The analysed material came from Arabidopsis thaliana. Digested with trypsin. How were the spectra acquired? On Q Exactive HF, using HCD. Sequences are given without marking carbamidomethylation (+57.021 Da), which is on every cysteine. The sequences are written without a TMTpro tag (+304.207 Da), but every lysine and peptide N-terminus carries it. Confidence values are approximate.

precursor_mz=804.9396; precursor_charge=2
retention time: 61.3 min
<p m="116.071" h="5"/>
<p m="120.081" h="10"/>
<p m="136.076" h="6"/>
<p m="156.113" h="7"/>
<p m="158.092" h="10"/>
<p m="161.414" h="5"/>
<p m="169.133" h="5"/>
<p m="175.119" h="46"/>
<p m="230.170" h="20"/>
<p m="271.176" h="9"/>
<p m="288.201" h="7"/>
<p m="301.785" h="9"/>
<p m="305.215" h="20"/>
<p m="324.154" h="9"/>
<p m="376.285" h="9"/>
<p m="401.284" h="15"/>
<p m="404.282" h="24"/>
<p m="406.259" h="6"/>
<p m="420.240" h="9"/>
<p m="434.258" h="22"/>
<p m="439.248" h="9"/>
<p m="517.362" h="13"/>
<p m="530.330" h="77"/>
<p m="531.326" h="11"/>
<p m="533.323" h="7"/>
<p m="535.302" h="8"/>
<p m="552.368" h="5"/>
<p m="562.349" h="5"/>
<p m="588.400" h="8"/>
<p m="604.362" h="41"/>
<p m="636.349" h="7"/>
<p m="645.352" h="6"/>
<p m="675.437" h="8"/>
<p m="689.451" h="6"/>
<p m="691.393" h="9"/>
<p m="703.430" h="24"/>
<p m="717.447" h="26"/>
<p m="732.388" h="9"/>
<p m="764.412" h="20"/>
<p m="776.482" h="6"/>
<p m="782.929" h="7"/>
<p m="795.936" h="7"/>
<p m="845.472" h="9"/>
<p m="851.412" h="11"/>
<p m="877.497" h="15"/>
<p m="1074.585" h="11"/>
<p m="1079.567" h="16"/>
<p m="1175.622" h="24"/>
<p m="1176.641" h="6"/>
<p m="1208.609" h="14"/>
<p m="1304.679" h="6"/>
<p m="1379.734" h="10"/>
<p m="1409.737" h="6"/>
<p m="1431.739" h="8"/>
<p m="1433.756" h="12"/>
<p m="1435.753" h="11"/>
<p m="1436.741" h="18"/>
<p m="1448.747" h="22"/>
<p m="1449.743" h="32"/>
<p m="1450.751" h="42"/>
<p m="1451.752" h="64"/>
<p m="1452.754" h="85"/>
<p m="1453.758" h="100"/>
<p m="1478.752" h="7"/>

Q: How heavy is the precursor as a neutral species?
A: From (m/z − 1.00728) × 2 we get 1607.865 Da.

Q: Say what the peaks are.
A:
- 530.330: y4
- 175.119: y1
- 1175.622: y10
- 434.258: b1
- 305.215: intact tag
- 764.412: b4
- 1079.567: b7
- 401.284: y3
- 877.497: b5
- 1208.609: b8
- 1074.585: y9
- 158.092: y1-NH3
- 271.176: y2-NH3
- 845.472: y7
- 732.388: y6
- 535.302: b2
- 795.936: parent-H2O++
- 288.201: y2
- 636.349: b3
- 645.352: y5
- 406.259: a1
- 1304.679: b9-NH3

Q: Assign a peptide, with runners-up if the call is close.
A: ETTQLSDEILR (99%)

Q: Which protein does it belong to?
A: Eukaryotic translation initiation factor isoform 4G-1 (EIF(ISO)4G1, Q93ZT6), residues 82 to 92; number of other genes with the same peptide: 1.

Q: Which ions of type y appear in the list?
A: y1, y2, y3, y4, y5, y6, y7, y9 and y10.

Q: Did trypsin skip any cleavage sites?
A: Missed sites: 0.

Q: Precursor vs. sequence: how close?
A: The error is -2.8 ppm relative to the theoretical m/z of 804.9418.